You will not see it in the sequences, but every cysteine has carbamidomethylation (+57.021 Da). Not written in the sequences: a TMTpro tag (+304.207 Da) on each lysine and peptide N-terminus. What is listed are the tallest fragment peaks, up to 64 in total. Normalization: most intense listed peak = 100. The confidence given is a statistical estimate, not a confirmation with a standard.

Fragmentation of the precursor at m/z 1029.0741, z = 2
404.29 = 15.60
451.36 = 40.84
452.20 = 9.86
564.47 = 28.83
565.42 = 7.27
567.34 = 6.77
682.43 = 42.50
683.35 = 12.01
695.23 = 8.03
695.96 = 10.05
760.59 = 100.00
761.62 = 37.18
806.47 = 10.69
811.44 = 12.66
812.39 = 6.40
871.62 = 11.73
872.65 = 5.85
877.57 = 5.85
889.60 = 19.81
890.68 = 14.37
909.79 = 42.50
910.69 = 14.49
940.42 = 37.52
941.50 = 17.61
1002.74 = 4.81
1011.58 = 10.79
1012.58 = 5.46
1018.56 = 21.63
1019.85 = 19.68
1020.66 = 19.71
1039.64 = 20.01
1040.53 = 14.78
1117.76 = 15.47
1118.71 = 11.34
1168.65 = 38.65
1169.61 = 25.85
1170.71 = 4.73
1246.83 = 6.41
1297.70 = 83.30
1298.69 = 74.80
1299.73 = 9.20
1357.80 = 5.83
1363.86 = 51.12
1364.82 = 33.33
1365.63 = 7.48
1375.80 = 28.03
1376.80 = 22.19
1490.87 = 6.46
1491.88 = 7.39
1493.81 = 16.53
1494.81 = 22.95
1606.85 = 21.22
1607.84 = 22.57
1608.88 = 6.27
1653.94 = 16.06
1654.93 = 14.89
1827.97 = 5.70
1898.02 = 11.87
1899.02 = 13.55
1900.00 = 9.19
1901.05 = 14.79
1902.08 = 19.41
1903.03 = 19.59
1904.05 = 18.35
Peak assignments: 451.36 = y(1), 564.47 = y(2), 760.59 = y(4), 889.60 = y(5), 1018.56 = y(6), 1117.76 = y(7), 1246.83 = y(8), 1375.80 = y(9), 1490.87 = y(10), 1653.94 = y(11), 404.29 = b(1), 567.34 = b(2), 682.43 = b(3), 811.44 = b(4), 940.42 = b(5), 1039.64 = b(6), 1168.65 = b(7), 1297.70 = b(8), 1493.81 = b(10), 1606.85 = b(11), 871.62 = y(5)-H2O, 1357.80 = y(9)-H2O, 1011.58 = a(6), 452.20 = y(1) iso1, 565.42 = y(2) iso1, 683.35 = b(3) iso1, 761.62 = y(4) iso1, 812.39 = b(4) iso1, 890.68 = y(5) iso1, 941.50 = b(5) iso1, 1040.53 = b(6) iso1, 1118.71 = y(7) iso1, 1169.61 = b(7) iso1, 1298.69 = b(8) iso1, 1376.80 = y(9) iso1, 1491.88 = y(10) iso1, 1607.84 = b(11) iso1, 1654.93 = y(11) iso1
Ranked matches:
* VYDEEVEEPVLK, probability 99%
PTMs: only the fixed ones
Elemental formula: C81[13C]14H151N15[15N]4O30
Calculated monoisotopic mass: 2056.1225 Da
Precursor mass error: +5.4 ppm
Share of listed intensity explained: 70%
Bonds covered: 10 of 11
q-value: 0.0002
Order not fixed by the main ion series: P9-V10

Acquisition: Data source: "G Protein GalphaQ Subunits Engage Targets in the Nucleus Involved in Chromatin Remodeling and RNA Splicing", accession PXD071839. The sample under study is from Homo sapiens. The sample: strain: HEK293A; material: cells; extract: streptavidin pulldown of biotinylated proteins; multiplexed conditions: Galphaq(Q209L)-TurboID, Galphaq(wild type)-TurboID, TurboID-CaaX control. The sample was digested using trypsin. Spectra from Orbitrap Fusion, fragmentation method CID. Fragments were measured at unit resolution, so match them within 0.5 m/z.